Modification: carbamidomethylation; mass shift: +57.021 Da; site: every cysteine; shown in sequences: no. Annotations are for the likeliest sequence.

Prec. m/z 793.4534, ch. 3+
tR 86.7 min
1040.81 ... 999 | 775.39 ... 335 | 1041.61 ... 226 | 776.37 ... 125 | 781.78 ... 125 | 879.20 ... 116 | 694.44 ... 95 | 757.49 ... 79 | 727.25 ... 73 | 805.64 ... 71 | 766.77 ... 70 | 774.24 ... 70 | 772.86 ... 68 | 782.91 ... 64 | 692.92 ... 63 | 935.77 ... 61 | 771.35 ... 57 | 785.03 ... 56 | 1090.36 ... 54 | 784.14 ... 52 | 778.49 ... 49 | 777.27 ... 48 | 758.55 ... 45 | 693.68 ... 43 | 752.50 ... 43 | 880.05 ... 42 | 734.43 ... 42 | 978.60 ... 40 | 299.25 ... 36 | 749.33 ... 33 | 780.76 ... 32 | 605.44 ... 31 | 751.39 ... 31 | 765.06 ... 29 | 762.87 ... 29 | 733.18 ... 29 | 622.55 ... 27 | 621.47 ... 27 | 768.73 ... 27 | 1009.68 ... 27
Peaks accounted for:
| m/z | ion |
|---|---|
| 978.60 | y10 |
| 692.92 | y14^2 |
| 805.64 | y16^2 +PK |
| 879.20 | y17^2 +F |
| 935.77 | y18^2 +L |
| 1040.81 | y20^2 +PL |
| 694.44 | y20^3 |
| 1090.36 | y21^2 +V |
| 622.55 | b6 |
| 605.44 | b6-NH3 |
| 752.50 | b7-NH3 |
Putative peptide: QAVPLLFPKPPIVGTGMESVVAK [very likely, 90%]
From protein: DNA-directed RNA polymerase subunit beta (rpoB, Q59191); Location: 640-662; Organism: Borreliella burgdorferi; Order not fixed by the main ion series: Q1-A2, P4-L5, P8-K9, P10-V13, G14-K23

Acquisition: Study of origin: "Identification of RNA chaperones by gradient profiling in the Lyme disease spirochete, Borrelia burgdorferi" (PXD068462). Species: Borreliella burgdorferi. The digestion used trypsin. The spectra come from LTQ Orbitrap Velos, and fragmentation was by CID. The fragment scans are low resolution (about ±0.5 m/z).